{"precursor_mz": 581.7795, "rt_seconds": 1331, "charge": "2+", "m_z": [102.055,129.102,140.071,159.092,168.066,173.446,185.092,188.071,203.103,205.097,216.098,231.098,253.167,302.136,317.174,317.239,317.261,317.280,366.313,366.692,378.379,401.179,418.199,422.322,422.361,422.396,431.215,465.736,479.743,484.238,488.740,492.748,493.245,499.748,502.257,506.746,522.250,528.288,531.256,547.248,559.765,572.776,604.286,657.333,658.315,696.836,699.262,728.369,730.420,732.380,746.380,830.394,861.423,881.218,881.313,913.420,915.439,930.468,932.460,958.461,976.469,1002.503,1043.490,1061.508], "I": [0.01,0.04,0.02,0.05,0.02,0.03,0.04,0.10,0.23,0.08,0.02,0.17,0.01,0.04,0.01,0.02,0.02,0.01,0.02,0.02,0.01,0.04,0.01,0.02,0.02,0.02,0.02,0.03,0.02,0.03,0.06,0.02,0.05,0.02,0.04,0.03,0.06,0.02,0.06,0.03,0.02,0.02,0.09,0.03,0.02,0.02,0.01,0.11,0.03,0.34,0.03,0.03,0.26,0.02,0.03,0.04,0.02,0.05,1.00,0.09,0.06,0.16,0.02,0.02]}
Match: TEAEKRDGAW
How sure: firm
Competing matches: -
Elemental formula: C49H75N15O18 | Monoisotopic mass: 1161.5415 Da | Error: +2.6 ppm | Intensity explained: 65% | Protein: Probable E3 ubiquitin-protein ligase HECTD4 (HECTD4, Q9Y4D8) | Residues: 2020-2029 | Organism: Homo sapiens
Identified fragments: 205.10 [y1], 604.29 [y5], 732.38 [y6], 366.69 [y6(2+)], 861.42 [y7], 431.22 [y7(2+)], 932.46 [y8], 1061.51 [y9], 531.26 [y9(2+)], 231.10 [b2], 302.14 [b3], 830.39 [b7], 958.46 [b9], 915.44 [y8-17], 1043.49 [y9-18], 522.25 [y9-18(2+)], 203.10 [a2], 930.47 [a9], 572.78 [prec-18(2+)], 102.06 [imm E], 159.09 [imm W]

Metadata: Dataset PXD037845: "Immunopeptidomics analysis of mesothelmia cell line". Biological source: Homo sapiens. HLA class I immunopeptidome of a patient-derived epithelioid mesothelioma cell line, explored to find candidate tumor antigens (cancer testis antigens, endogenous retrovirus-derived and modified peptides) for vaccines. HLA-I peptides were immunoprecipitated from one cell line and fractionated into 10 pooled RP-HPLC fractions, each analysed by LC-MS/MS. The peptides were analyzed without enzymatic digestion. Data were collected on Orbitrap Fusion.